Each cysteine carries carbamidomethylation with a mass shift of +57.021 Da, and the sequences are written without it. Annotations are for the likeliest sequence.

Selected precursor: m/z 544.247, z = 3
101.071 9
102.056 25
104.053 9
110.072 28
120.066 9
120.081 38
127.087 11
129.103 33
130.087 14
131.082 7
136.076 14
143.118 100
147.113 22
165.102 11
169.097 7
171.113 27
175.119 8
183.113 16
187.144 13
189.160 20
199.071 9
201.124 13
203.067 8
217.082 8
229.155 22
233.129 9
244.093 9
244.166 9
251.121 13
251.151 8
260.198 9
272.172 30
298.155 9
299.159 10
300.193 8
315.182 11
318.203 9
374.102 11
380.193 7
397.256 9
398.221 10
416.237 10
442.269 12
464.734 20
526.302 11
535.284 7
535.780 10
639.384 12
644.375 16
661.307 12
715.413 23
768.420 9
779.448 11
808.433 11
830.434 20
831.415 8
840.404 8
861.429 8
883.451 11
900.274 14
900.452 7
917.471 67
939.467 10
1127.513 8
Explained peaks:
| m/z | ion |
|---|---|
| 147.11 | y1 |
| 260.20 | y2 |
| 397.26 | y3 |
| 526.30 | y4 |
| 639.38 | y5 |
| 768.42 | y6 |
| 883.45 | y7 |
| 1127.51 | y9 |
| 129.10 | y1-H2O |
| 130.09 | y1-NH3 |
| 201.12 | a2 |
| 101.07 | imm(Q) |
| 102.06 | imm(E) |
| 104.05 | imm(M) |
| 110.07 | imm(H) |
Plausible peptides:
1. LDQM(ox)DEDELEHLK	0.99
Mods: oxidation on M4
Chemical formula: C67H107N17O28S
Theoretical neutral mass: 1629.7192 Da
Intensity explained: 23%
Cleavages seen: 8 of 12
Measured neutral mass: 1629.719 Da
Residues whose order the peaks leave open: L1-M4, D5-E6

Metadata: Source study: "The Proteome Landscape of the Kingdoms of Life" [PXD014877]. Experimental condition: organism: Gallus gallus; fraction: high-pH fraction 7. Digestion protease: trypsin. These are HCD spectra acquired on Q Exactive.